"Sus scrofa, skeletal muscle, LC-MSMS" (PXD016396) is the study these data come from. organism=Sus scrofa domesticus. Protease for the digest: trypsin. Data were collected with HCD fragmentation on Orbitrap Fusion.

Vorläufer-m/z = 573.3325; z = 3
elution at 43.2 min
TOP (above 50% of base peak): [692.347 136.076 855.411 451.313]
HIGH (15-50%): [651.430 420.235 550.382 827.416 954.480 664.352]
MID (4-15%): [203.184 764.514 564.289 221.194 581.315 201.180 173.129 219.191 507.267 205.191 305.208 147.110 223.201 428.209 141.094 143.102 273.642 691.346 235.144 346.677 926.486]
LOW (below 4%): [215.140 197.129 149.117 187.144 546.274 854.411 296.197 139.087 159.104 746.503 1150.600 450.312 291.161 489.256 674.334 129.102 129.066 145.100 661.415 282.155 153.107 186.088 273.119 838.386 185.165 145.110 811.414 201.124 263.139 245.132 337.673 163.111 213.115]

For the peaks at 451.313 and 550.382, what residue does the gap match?
Delta = 99.069; match: valine (V) (residue mass 99.068).

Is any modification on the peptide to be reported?
Yes, the following: an iTRAQ 8-plex tag on the N-terminus and an iTRAQ 8-plex tag on K10.

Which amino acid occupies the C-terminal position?
Lysine, symbol K.

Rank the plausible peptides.
1. [iTRAQ8plex]-DSGQYVLTVK[iTRAQ8plex]: 0.99

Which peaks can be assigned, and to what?
y1 = 451.31, y2 = 550.38, y3 = 651.43, y4 = 764.51, b1 = 420.24, b2 = 507.27, b3 = 564.29, b4 = 692.35, b5 = 855.41, b6 = 954.48, y4-H2O = 746.50, b2-H2O = 489.26, b3-H2O = 546.27, b4-H2O = 674.33, b5-NH3 = 838.39, b8-H2O = 1150.60, a4 = 664.35, a5 = 827.42, a6 = 926.49, internal TV-CO = 173.13, internal GQ = 186.09, internal LT-CO = 187.14, internal LT-H2O = 197.13, internal TV = 201.12, internal LT = 215.14, internal YV-CO = 235.14, internal YV = 263.14, internal SGQ = 273.12, imm. Y = 136.08

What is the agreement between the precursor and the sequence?
The deviation from the calculated m/z of 573.3363 is -6.7 ppm.

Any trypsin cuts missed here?
No.

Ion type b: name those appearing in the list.
b1, b2, b3, b4, b5 and b6.